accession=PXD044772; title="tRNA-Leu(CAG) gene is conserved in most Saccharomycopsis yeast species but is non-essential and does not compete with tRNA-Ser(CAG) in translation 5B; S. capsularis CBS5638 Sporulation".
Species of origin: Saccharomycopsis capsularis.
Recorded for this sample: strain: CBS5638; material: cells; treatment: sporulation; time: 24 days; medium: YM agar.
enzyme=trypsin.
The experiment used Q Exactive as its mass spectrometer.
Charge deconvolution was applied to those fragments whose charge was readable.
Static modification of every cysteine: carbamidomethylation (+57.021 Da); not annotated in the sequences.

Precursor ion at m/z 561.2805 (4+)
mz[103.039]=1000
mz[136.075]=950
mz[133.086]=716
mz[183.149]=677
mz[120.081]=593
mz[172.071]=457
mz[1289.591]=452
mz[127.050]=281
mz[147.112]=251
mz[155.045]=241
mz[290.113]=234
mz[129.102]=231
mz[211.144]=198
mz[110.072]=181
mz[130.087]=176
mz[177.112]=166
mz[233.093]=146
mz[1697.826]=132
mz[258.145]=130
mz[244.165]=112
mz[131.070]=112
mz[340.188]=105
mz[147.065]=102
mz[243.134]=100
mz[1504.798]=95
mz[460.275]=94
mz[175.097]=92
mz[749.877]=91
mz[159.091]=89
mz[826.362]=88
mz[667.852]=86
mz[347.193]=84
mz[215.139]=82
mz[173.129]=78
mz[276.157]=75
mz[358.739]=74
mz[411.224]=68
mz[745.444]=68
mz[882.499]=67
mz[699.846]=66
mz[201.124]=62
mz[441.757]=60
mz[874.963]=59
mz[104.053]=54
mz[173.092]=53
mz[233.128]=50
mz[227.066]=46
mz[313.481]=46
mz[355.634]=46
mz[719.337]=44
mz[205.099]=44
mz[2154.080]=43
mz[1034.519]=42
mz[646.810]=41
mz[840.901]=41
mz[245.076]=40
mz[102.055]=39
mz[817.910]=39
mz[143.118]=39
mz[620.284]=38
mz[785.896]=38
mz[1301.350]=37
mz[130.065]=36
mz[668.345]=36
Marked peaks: imm. E at 102.06; imm. M at 104.05; imm. H at 110.07; y1-H2O at 129.10; y1-NH3 at 130.09; imm. Y at 136.08; y1 at 147.11; b2-NH3 at 155.05; b2 at 172.07; y2-H2O at 258.15; y2 at 276.16; int(PIE) at 340.19; y3 at 347.19; int(PIEA) at 411.22; y8 2+ at 441.76; y4 at 460.28; y12 2+ at 699.85; y7 at 745.44; b15-H2O 2+ at 826.36; y15-NH3 2+ at 840.90; y8 at 882.50; y14-CH4SO at 1504.80; y15 at 1697.83
Best candidate: GNYPIEAVTM(ox)MHHTALLAEK (0.50); or GNYPIEAVTMM(ox)HHTALLAEK (0.40)
The site of the modification is ambiguous.
From protein: Pyruvate kinase (DASC09_000290, A0AAV5QDD5)